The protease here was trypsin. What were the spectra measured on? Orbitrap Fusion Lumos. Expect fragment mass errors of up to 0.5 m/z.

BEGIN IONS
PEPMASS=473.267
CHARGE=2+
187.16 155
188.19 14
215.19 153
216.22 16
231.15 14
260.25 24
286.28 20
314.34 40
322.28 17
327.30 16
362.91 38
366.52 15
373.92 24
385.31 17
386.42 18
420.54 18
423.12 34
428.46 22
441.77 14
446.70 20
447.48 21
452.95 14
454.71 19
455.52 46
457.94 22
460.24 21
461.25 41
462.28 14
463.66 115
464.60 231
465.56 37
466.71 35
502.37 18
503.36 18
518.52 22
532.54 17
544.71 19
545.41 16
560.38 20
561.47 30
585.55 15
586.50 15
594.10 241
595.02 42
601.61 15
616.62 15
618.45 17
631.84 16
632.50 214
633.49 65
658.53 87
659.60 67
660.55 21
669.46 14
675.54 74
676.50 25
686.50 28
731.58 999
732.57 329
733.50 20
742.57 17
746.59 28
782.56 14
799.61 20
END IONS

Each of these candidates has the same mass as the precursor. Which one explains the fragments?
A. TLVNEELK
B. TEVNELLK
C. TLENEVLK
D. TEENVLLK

A: TLVNEELK. The number of matched b and y ions is 11 for A, 7 for B, 8 for C and 6 for D.

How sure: 99%
Peak annotations: 260.25 (y2 +LK), 518.52 (y4 +EE), 632.50 (y5 +N), 731.58 (y6 +V), 215.19 (b2 +TL), 314.34 (b3 +V), 428.46 (b4 +N), 686.50 (b6 +EE), 187.16 (a2), 286.28 (a3), 658.53 (a6), 464.60 (precursor-H2O 2+), 633.49 (y5 isotope), 732.57 (y6 isotope)